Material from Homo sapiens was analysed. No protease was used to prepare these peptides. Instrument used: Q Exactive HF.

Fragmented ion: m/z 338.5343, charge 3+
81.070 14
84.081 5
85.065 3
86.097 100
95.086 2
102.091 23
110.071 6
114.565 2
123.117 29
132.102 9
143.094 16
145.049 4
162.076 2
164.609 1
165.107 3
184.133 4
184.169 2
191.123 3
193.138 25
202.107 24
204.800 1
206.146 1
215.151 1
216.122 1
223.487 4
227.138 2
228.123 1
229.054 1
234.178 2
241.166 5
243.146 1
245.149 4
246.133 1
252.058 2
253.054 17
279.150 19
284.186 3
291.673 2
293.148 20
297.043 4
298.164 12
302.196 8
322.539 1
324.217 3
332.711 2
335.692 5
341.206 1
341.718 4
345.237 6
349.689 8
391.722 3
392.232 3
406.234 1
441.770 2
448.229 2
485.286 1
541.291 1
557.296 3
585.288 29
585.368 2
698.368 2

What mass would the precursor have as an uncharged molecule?
First m/z − 1.00728, then × 3: 1012.581 Da.

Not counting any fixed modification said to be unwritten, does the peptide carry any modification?
No, nothing to report.

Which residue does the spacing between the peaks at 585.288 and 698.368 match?
The distance between the peaks is 113.080, which fits the residue mass of leucine or isoleucine (L/I), 113.084.

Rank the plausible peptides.
GRSFHILAI (98%)

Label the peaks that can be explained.
86.097 = imm L/I, 585.288 = b5, 293.148 = b5++, 132.102 = y1, 349.689 = b6++, 110.071 = imm H, 557.296 = a5, 698.368 = b6, 448.229 = b4, 406.234 = b7++

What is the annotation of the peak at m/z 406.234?
It is b7++ at m/z 406.234: the first 7 residues (GRSFHIL), charge 2+.

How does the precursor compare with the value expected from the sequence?
m/z (calc) = 338.5345; error = -0.7 ppm.